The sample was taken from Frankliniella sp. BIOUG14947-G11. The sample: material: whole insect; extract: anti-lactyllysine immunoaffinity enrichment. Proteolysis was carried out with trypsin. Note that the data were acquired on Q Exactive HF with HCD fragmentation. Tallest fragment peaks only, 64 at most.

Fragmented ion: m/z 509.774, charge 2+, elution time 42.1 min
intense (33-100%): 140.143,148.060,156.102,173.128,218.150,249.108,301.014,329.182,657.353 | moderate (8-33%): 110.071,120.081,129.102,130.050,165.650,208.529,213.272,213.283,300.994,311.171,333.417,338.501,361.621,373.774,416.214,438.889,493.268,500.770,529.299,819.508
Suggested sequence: K(+72.02)QSLQLTE
Assignment confidence: 90%
Monoisotopic mass: 1017.5342 Da; Cleavages seen: 6 of 7; Cleavage: one end was not made by the enzyme
Labelled peaks:
* 148.060 = y1
* 249.108 = y2
* 329.182 = b2
* 416.214 = b3
* 529.299 = b4
* 657.353 = b5
* 130.050 = y1-H2O
* 311.171 = b2-H2O
* 173.128 = a1
* 500.770 = precursor-H2O 2+